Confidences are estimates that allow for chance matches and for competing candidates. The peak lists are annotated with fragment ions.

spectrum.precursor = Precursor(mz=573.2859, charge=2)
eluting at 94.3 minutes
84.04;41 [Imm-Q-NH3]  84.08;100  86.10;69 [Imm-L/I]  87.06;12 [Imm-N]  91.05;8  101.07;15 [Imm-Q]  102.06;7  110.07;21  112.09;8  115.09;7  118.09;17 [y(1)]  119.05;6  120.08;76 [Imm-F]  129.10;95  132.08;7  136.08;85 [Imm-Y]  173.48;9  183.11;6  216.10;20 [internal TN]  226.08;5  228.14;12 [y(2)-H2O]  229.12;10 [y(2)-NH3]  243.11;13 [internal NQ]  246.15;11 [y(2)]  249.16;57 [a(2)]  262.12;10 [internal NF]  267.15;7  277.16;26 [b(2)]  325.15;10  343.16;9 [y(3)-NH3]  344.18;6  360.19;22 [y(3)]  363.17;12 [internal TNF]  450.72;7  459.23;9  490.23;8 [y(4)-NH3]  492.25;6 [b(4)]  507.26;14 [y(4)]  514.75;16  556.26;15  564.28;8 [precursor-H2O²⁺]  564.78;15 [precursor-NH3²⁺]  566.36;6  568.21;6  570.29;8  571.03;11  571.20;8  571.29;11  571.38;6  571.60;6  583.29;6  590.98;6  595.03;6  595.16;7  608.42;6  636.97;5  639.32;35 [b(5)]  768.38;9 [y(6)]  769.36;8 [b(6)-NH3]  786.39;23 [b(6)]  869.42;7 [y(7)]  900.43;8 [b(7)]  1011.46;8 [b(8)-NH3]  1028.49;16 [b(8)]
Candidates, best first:
* YITNFFNQV (0.99)
Mods: none | Monoisotopic mass: 1144.5553 Da | Mass error: +1.7 ppm | Matched intensity: 60% | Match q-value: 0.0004 | Source protein: Sister chromatid cohesion protein PDS5 homolog B (PDS5B, Q9NTI5) | Protein's organism: Homo sapiens | Measured neutral mass: 1144.557 Da | Residues the ladder does not order: Y1-I2

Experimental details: Material from Homo sapiens was analysed. Data were acquired on peptides that had not been treated with a protease. Spectra were recorded on Orbitrap Fusion using HCD fragmentation.